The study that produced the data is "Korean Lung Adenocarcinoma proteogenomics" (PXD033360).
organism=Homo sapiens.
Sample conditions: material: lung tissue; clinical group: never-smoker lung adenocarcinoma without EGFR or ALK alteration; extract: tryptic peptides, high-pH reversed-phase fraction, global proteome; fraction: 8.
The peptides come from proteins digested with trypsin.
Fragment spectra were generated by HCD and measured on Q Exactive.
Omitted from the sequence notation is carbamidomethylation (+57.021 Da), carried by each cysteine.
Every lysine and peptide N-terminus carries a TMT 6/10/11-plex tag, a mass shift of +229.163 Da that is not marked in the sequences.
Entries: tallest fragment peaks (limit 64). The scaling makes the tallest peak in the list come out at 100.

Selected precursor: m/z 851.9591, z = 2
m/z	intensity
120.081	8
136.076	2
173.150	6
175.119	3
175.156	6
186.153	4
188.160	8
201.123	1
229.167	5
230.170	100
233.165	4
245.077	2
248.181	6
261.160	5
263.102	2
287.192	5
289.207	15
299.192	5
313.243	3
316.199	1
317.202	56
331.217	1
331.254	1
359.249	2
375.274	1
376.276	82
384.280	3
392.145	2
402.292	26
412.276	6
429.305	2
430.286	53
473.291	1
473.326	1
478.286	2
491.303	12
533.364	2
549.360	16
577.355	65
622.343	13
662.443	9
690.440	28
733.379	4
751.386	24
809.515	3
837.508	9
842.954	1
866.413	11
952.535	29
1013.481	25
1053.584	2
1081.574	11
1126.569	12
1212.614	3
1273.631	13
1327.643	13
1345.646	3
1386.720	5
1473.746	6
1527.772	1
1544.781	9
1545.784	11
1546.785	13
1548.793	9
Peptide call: SIFIFDEMDK
P(correct): 0.80
Competing matches: SLFLFDEMDK (prob. 0.20)
Observed mass: 1701.904 Da
Fragment matches under the best match: 376.276 (y1); 491.303 (y2); 622.343 (y3); 751.386 (y4); 866.413 (y5); 1013.481 (y6); 1126.569 (y7); 1273.631 (y8); 1386.720 (y9); 317.202 (b1); 430.286 (b2); 577.355 (b3); 690.440 (b4); 837.508 (b5); 952.535 (b6); 1081.574 (b7); 1212.614 (b8); 1327.643 (b9); 359.249 (y1-NH3); 473.291 (y2-H2O); 733.379 (y4-H2O); 412.276 (b2-H2O); 289.207 (a1); 402.292 (a2); 549.360 (a3); 662.443 (a4); 809.515 (a5); 1053.584 (a7); 842.954 (precursor-H2O++); 233.165 (internal-IF-CO); 245.077 (internal-DE); 261.160 (internal-IF); 263.102 (internal-FD); 392.145 (internal-FDE); 120.081 (imm(F)); 230.170 (whole tag)